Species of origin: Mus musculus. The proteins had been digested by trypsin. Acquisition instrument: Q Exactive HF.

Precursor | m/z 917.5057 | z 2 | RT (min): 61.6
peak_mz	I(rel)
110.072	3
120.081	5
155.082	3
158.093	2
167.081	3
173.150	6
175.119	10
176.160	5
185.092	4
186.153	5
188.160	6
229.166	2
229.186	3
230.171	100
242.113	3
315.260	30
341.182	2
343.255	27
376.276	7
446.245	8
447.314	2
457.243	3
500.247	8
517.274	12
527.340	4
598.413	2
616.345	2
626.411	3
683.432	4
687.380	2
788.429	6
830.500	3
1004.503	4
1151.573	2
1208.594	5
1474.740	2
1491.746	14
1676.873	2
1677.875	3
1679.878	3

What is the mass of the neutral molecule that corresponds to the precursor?
Mass (neutral) 1832.997 Da, computed as (m/z − 1.00728) × 2.

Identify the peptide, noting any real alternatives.
(tmt)-LPSVGFSETAVPGSTR
Confidence: 99%

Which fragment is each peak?
230.171 (whole tag), 315.260 (a1), 343.255 (b1), 1491.746 (y15), 517.274 (y5), 175.119 (y1), 500.247 (y5-17), 788.429 (y8), 120.081 (F immonium), 1208.594 (y12), 185.092 (PS internal), 527.340 (b3), 683.432 (b5), 1004.503 (y10), 155.082 (PG internal), 242.113 (PGS internal), 626.411 (b4), 830.500 (b6), 167.081 (PS-18 internal), 616.345 (y6), 598.413 (a4), 341.182 (PSVG internal), 687.380 (y7), 158.093 (y1-17), 1151.573 (y11)

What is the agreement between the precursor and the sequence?
theoretical_mz=917.4990; error=+7.3 ppm.

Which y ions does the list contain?
y1, y5, y6, y7, y8, y10, y11, y12 and y15.

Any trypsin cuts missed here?
Missed cleavages: none.

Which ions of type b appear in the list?
b1, b3, b4, b5 and b6.